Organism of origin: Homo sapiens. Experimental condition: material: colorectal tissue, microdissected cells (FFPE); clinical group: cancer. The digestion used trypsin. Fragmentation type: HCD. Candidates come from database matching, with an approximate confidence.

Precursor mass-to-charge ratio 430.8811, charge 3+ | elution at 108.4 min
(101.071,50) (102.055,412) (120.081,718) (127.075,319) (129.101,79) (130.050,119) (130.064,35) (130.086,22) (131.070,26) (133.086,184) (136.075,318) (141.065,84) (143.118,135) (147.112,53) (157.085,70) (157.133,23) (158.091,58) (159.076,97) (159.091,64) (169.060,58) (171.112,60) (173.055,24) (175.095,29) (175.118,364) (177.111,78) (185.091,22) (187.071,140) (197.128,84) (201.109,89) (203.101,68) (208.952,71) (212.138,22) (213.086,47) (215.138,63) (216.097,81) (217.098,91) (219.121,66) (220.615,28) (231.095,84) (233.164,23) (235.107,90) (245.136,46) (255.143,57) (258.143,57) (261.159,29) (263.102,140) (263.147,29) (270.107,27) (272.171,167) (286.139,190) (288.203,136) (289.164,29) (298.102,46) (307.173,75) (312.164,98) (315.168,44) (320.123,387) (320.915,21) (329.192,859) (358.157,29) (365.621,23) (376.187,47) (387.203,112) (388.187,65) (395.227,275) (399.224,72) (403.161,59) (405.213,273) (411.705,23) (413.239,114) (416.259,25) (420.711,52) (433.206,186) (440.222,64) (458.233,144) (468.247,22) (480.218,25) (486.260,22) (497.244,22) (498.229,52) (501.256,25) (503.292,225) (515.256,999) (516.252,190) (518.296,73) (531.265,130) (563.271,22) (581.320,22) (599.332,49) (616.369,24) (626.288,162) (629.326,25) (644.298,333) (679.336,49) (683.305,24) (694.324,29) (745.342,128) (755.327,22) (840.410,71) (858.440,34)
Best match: FDGILTEGEGPR
Match probability: 0.99
Chemical formula: C56H87N15O20
Theoretical neutral mass: 1289.6252 Da
Error: -2.9 ppm
Backbone bonds with an ion: 10 of 11
Matched peaks: 102.055 Imm-E, 120.081 Imm-F, 143.118 int(GI-CO), 158.091 y(1)-NH3, 159.076 int(EG-CO), 169.060 int(EG-H2O), 171.112 int(GI), 173.055 int(DG), 175.118 y(1), 187.071 int(EG), 197.128 int(LT-H2O), 203.101 int(TE-CO), 213.086 int(TE-H2O), 215.138 int(LT), 220.615 y(4)-H2O++, 231.095 int(TE), 235.107 a(2), 255.143 y(2)-NH3, 263.102 b(2), 272.171 y(2), 286.139 int(DGI), 312.164 y(3)-NH3, 320.123 b(3), 329.192 y(3), 399.224 int(DGIL), 405.213 a(4), 420.711 y(8)-H2O++, 433.206 b(4), 440.222 y(4)-H2O, 458.233 y(4), 486.260 y(9)++, 497.244 y(5)-H2O, 498.229 y(5)-NH3, 515.256 y(5), 626.288 y(6)-H2O, 629.326 b(6)-H2O, 644.298 y(6), 745.342 y(7)